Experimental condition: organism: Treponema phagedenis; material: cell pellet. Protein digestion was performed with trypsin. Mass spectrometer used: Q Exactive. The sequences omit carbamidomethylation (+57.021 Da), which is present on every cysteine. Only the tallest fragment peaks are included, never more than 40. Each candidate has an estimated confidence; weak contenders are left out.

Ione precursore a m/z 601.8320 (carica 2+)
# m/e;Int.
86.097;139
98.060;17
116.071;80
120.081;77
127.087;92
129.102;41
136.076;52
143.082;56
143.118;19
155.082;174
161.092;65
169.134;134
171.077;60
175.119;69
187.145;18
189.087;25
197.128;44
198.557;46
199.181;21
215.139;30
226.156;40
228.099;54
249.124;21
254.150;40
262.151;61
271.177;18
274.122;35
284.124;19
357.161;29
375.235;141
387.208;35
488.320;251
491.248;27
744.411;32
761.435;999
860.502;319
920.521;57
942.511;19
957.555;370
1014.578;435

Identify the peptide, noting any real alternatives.
* STGPVCLILSR: 99%

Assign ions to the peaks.
Imm-L/I	86.097
int(GP-CO)	127.087
int(GP)	155.082
a2	161.092
int(PV-CO)	169.134
b2-H2O	171.077
y1	175.119
b2	189.087
int(PV)	197.128
b3-H2O	228.099
int(GPV)	254.150
y2	262.151
int(CL)	274.122
int(PVC)	357.161
y3	375.235
int(CLI)	387.208
y4	488.320
y6-NH3	744.411
y6	761.435
y7	860.502
y8	957.555
y9	1014.578

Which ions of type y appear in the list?
y1, y2, y3, y4, y6, y7, y8 and y9.